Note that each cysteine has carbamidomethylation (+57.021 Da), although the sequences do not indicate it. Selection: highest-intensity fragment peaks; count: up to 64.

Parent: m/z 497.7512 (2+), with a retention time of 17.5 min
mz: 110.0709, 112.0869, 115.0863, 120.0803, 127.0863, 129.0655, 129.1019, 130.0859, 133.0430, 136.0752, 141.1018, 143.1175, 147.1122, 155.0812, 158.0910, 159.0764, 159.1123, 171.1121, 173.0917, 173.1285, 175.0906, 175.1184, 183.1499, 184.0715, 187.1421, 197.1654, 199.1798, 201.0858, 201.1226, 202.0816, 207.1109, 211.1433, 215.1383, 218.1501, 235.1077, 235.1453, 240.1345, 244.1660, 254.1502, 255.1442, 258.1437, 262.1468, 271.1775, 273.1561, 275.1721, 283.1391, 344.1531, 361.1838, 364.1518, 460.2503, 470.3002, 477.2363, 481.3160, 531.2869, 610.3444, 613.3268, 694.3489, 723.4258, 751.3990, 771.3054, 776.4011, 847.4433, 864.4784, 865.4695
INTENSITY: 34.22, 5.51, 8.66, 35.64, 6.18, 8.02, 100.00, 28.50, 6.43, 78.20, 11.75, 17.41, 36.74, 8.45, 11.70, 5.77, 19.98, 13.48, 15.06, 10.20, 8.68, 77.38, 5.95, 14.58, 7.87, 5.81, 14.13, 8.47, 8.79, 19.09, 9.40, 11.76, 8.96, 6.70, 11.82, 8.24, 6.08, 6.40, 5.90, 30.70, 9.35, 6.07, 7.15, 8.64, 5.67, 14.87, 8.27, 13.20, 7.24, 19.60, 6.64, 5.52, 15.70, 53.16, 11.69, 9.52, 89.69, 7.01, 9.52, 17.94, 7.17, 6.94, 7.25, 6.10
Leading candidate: GGSVYAVADR (confident, 99%)
Mods: none
Formula: C42H67N13O15
Theoretical neutral mass: 993.4880 Da
Precursor mass error: -0.1 ppm
Explained intensity: 37%
Bonds covered: 6 of 9
Measured neutral mass: 993.488 Da
Order taken from the database: G1-S3, A8-D9
Peak labels: 112.0869 imm. R-NH3, 136.0752 imm. Y, 158.0910 y1-NH3, 175.1184 y1, 184.0715 b3-H2O, 202.0816 b3, 283.1391 b4-H2O, 344.1531 y3-NH3, 361.1838 y3, 460.2503 y4, 531.2869 y5, 694.3489 y6

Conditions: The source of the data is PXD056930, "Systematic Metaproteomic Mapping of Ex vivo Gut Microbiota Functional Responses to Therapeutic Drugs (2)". The sample: organism: human gut metagenome; material: feces (ex vivo cultured gut microbiota). Digestion: trypsin. Precursors were fragmented using HCD; instrument: Orbitrap Exploris 480.